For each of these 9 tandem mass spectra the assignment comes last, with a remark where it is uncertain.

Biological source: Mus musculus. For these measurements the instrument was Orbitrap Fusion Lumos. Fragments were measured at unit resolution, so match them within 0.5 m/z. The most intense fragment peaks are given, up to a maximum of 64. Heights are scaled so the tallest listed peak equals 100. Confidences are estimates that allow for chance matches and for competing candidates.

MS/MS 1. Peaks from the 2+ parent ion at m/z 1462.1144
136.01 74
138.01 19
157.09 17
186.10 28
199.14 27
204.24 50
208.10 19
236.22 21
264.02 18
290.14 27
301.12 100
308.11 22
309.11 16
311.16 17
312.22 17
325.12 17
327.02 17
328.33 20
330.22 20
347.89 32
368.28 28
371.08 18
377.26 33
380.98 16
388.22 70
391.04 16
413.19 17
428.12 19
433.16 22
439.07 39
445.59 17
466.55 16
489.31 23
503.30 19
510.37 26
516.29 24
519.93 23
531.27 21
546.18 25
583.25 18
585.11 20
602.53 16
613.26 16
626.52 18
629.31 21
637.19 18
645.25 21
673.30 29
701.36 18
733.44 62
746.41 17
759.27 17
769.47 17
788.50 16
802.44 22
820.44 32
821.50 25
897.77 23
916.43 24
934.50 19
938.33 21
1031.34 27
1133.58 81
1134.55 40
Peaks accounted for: -
First choice: unknown

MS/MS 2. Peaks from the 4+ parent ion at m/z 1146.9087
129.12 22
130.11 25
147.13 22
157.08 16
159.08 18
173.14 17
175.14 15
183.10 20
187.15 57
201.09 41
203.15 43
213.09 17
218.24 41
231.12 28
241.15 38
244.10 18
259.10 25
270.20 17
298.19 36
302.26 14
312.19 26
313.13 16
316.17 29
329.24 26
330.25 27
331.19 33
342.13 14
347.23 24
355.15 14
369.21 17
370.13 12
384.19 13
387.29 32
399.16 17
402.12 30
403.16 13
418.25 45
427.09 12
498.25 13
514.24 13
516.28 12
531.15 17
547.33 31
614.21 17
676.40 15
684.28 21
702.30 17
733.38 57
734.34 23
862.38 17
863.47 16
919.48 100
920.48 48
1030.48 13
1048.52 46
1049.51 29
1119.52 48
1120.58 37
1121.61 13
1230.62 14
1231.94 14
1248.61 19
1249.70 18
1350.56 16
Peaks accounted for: -
First choice: none found

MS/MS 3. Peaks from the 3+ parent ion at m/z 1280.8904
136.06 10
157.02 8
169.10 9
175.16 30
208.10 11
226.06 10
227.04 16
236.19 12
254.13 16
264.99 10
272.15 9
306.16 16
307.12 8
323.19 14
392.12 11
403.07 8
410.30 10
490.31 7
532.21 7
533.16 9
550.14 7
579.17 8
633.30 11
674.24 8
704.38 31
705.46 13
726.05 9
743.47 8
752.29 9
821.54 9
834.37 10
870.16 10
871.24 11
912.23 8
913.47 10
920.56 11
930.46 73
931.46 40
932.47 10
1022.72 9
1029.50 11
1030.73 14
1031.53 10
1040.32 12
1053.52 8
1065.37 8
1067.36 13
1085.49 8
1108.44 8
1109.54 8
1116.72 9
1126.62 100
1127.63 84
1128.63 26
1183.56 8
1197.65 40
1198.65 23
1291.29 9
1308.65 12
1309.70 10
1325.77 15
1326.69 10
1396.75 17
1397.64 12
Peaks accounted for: -
First choice: no confident match

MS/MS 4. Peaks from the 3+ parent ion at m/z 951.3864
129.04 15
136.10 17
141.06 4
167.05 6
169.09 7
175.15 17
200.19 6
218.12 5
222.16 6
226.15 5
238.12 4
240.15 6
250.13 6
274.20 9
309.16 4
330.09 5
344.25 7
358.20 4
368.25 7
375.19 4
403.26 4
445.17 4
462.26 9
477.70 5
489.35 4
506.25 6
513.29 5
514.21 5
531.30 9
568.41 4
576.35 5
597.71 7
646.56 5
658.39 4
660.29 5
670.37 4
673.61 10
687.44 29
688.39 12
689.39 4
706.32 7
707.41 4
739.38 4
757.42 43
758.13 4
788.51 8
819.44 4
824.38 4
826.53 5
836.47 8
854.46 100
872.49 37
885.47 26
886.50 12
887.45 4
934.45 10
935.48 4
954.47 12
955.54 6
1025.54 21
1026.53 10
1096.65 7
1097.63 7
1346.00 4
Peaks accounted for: -
First choice: none found

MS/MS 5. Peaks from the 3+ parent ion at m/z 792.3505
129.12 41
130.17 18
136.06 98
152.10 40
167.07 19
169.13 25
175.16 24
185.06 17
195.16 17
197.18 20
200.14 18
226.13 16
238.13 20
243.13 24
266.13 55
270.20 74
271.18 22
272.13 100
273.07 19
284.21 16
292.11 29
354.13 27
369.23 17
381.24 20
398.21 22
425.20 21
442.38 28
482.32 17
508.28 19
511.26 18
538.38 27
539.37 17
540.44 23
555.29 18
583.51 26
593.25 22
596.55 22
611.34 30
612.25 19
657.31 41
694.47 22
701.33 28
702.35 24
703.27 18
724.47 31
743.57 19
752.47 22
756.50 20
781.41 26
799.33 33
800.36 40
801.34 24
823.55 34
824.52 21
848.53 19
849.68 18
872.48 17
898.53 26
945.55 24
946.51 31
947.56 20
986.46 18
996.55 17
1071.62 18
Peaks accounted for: -
First choice: no peptide assigned

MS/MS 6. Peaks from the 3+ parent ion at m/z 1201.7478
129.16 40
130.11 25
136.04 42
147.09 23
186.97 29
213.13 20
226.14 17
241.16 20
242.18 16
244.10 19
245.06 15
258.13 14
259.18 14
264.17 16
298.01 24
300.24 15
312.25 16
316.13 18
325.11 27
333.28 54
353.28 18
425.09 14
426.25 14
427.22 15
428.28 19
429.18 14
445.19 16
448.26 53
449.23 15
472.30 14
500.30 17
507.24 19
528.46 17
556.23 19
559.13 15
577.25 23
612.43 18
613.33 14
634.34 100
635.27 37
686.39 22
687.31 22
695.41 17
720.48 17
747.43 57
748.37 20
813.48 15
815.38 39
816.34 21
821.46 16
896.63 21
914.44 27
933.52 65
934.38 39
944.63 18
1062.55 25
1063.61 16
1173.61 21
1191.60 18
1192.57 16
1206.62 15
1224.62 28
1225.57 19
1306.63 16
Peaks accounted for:
- y1, 147.09
- y3, 333.28
- y4, 448.26
- y5, 577.25
- y6, 634.34
- y7, 747.43
- y9, 933.52
- y10, 1062.55
- y11, 1191.60
- y12, 1306.63
- b4, 500.30
- b6, 686.39
- b7, 815.38
- b8, 914.44
- y1-H2O, 129.16
- y2-H2O, 258.13
- y2-NH3, 259.18
- y3-NH3, 316.13
- y11-H2O, 1173.61
- y21-H2O 2+, 1224.62
- b3-H2O, 353.28
- a4, 472.30
- y4 13C, 449.23
- y6 13C, 635.27
- y7 13C, 748.37
- b7 13C, 816.34
- y9 13C, 934.38
- y10 13C, 1063.61
- y11 13C, 1192.57
First choice: KLEEGEEVS(+79.97)GS(+79.97)DIS(+79.97)GS(+79.97)EEDDEEGELGEDGEK
Confidence: very high
Other contenders: none
Modified residues: phosphorylation on S9, phosphorylation on S11, phosphorylation on S14 and phosphorylation on S16
Error: +0.5 ppm

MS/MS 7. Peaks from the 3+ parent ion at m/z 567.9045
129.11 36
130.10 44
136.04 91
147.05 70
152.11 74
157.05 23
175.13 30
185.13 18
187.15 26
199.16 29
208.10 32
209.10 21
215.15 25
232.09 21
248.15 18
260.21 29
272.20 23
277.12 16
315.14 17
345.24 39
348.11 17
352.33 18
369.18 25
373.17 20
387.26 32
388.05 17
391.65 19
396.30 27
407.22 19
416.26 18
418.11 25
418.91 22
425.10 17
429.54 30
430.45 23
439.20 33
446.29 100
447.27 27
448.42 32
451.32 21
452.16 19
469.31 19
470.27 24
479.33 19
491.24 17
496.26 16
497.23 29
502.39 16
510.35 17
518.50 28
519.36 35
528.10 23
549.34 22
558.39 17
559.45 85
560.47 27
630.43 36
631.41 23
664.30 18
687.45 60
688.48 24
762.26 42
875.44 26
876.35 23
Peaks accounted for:
- y1, 175.13
- y2, 232.09
- y3, 345.24
- y4, 446.29
- y5, 559.45
- y6, 630.43
- y7, 687.45
- b4, 369.18
- b4 2+, 185.13
- b5, 497.23
- y2-NH3, 215.15
- y4 13C, 447.27
- y5 13C, 560.47
- y7 13C, 688.48
First choice: GSHSQSS(+79.97)S(+79.97)PGALTLGR
Confidence: low
Other contenders: GSHSQS(+79.97)SS(+79.97)PGALTLGR (very low); GSHSQS(+79.97)S(+79.97)SPGALTLGR (very low)
Positional isomers that this scan does not fully resolve.

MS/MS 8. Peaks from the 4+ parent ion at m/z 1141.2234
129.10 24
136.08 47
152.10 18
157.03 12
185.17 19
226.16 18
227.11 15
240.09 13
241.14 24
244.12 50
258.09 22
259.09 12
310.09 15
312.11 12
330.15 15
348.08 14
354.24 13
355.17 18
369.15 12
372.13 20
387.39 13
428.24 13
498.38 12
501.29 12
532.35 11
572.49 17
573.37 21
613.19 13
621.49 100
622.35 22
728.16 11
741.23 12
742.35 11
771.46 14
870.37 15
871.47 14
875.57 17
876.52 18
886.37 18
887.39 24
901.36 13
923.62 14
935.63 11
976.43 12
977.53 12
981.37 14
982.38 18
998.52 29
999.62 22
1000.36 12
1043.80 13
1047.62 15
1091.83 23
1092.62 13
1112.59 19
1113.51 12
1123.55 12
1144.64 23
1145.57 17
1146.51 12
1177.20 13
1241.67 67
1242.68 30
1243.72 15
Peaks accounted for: -
First choice: unidentified

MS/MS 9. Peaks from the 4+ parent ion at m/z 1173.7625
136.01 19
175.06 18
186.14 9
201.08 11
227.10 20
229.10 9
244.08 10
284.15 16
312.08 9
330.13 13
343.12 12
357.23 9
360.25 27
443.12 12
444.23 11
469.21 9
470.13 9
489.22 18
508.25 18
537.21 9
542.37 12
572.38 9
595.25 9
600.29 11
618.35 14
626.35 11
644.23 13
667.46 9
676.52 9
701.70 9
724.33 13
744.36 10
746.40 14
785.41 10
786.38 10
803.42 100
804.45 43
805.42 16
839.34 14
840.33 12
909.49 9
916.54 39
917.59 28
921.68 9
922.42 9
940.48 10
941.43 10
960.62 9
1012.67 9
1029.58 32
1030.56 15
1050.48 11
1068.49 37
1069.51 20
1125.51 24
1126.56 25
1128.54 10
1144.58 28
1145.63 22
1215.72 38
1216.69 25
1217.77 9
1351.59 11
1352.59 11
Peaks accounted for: -
First choice: no confident match